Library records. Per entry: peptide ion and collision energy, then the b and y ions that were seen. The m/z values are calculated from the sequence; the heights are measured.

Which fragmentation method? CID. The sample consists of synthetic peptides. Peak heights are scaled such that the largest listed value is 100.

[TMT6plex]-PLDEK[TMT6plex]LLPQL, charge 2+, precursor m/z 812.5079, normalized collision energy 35
357.213(10) = y3
440.307(2) = b2
470.297(1) = y4
521.321(5) = b5 2+
555.334(22) = b3
577.863(31) = b6 2+
634.405(100) = b7 2+
682.931(8) = b8 2+
684.377(5) = b4
940.639(2) = y6
1041.635(3) = b5
1069.682(7) = y7
1154.719(3) = b6
1267.803(11) = b7

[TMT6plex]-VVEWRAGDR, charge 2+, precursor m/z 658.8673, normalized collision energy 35
290.146(1) = y2
329.239(8) = b1
418.204(4) = y4
428.307(5) = b2
450.269(2) = b5 2+
485.787(2) = b6 2+
494.752(2) = y8 2+
514.298(1) = b7 2+
557.350(45) = b3
571.811(100) = b8 2+
574.306(7) = y5
743.429(16) = b4
760.385(10) = y6
889.427(1) = y7
899.530(4) = b5
970.567(4) = b6
988.496(4) = y8
1027.589(2) = b7
1142.616(94) = b8

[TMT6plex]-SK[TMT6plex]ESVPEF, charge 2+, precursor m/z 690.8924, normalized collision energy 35
295.129(2) = y2
392.182(35) = y3
445.771(52) = b4 2+
491.250(2) = y4
495.305(100) = b5 2+
532.795(2) = y7 2+
543.832(20) = b6 2+
578.282(16) = y5
608.353(64) = b7 2+
674.460(8) = b2
803.503(5) = b3
890.535(15) = b4
989.603(81) = b5
1064.583(2) = y7

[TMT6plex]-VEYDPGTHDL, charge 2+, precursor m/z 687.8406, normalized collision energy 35
384.188(3) = y3
458.281(2) = b2
542.257(1) = y5
564.780(7) = b8 2+
621.345(9) = b3
622.293(16) = b9 2+
639.310(75) = y6
736.371(100) = b4
890.446(1) = b6
991.493(5) = b7

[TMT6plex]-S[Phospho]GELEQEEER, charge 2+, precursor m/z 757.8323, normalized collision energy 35
304.162(77) = y2
345.656(4) = y5 2+
397.169(35) = b1
410.178(2) = y6 2+
433.204(35) = y3
454.190(5) = b2
466.720(4) = y7 2+
531.241(2) = y8 2+
562.247(19) = y4
583.233(49) = b3
690.305(84) = y5
696.317(49) = b4
819.348(44) = y6
825.359(66) = b5
932.432(75) = y7
953.418(23) = b6
1061.475(7) = y8
1082.460(29) = b7
1118.496(100) = y9
1211.503(50) = b8
1340.546(22) = b9

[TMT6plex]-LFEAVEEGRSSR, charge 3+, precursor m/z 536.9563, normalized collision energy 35
175.119(8) = y1
262.151(4) = y2
281.656(68) = y5 2+
343.254(13) = b1
346.178(63) = y6 2+
349.183(19) = y3
410.699(5) = y7 2+
460.233(5) = y8 2+
490.323(14) = b2
495.752(59) = y9 2+
505.284(2) = y4
560.273(7) = y10 2+
562.306(5) = y5
619.365(60) = b3
630.843(21) = b9 2+
633.807(45) = y11 2+
674.359(30) = b10 2+
690.402(100) = b4
691.348(33) = y6
717.875(35) = b11 2+
789.471(31) = b5
820.391(3) = y7
918.513(33) = b6
919.459(16) = y8
1047.556(18) = b7
1104.578(1) = b8

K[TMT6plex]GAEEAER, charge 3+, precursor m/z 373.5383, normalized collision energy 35
175.119(30) = y1
188.103(3) = y3 2+
208.147(47) = b2 2+
243.666(40) = b3 2+
252.624(7) = y4 2+
304.162(27) = y2
308.187(100) = b4 2+
317.146(50) = y5 2+
352.664(20) = y6 2+
408.227(30) = b6 2+
415.287(60) = b2
472.748(47) = b7 2+
486.324(67) = b3
504.241(70) = y4
615.366(20) = b4
633.284(20) = y5

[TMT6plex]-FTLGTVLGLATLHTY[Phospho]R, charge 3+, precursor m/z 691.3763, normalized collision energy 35
328.631(13) = y4 2+
377.239(6) = b1
385.173(4) = y5 2+
418.149(9) = y2
435.697(14) = y6 2+
471.216(17) = y7 2+
478.286(5) = b2
519.196(50) = y3
527.758(13) = y8 2+
556.268(21) = y9 2+
591.370(12) = b3
612.810(24) = y10 2+
648.392(12) = b4
656.255(100) = y4
662.345(8) = y11 2+
741.379(3) = y13 2+
749.440(37) = b5
769.339(42) = y5
777.466(19) = b13 2+
797.921(2) = y14 2+
827.990(11) = b14 2+
848.508(69) = b6
870.387(68) = y6
941.424(51) = y7
949.505(10) = b15 2+
961.592(33) = b7
1018.613(69) = b8
1054.508(9) = y8
1111.530(30) = y9
1131.698(11) = b9
1202.735(8) = b10
1224.614(7) = y10
1303.782(3) = b11
1416.866(1) = b12